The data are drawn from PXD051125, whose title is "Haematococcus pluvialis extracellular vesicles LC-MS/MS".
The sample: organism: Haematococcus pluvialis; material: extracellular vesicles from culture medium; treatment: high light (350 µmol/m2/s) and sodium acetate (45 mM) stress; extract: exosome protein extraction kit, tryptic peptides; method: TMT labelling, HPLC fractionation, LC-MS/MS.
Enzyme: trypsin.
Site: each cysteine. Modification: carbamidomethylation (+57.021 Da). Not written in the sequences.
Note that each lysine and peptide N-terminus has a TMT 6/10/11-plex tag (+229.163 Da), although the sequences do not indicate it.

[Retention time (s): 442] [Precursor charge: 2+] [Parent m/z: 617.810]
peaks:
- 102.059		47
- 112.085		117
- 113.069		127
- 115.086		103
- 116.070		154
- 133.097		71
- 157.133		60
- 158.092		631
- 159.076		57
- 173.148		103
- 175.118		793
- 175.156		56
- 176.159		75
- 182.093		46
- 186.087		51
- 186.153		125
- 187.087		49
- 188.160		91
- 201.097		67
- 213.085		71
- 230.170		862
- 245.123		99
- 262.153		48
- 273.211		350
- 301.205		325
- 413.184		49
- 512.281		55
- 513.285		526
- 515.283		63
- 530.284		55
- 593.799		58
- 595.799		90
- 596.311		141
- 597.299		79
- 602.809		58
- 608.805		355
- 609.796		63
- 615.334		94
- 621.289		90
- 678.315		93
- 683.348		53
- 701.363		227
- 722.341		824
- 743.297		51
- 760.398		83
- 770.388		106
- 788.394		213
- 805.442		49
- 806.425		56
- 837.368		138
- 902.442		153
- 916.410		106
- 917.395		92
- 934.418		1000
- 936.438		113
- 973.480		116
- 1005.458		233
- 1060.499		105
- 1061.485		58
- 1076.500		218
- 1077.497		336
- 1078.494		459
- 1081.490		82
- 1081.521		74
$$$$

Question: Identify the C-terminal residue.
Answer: R, arginine.

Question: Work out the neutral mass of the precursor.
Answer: 1233.605 Da, where the mass equals 2 times (m/z − 1.00728).

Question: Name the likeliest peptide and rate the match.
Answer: APDTSSNASR [0.99]

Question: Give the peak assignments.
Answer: 934.418 -> y9, 230.170 -> cleaved tag, 722.341 -> y7, 175.118 -> y1, 158.092 -> y1-NH3, 513.285 -> b3, 608.805 -> precursor-H2O++, 273.211 -> a1, 301.205 -> b1, 701.363 -> b5, 788.394 -> b6, 902.442 -> b7, 837.368 -> y8, 112.085 -> immonium R-NH3, 973.480 -> b8, 916.410 -> y9-H2O, 770.388 -> b6-H2O, 1060.499 -> b9, 245.123 -> y2-NH3, 917.395 -> y9-NH3, 621.289 -> y6, 760.398 -> a6, 213.085 -> internal-PD, 159.076 -> internal-AS, 683.348 -> b5-H2O, 186.087 -> internal-NA, 262.153 -> y2

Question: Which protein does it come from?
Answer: Sulfhydryl oxidase (HaLaN_15093, A0A699ZHG7, Haematococcus lacustris), residues 8 to 17.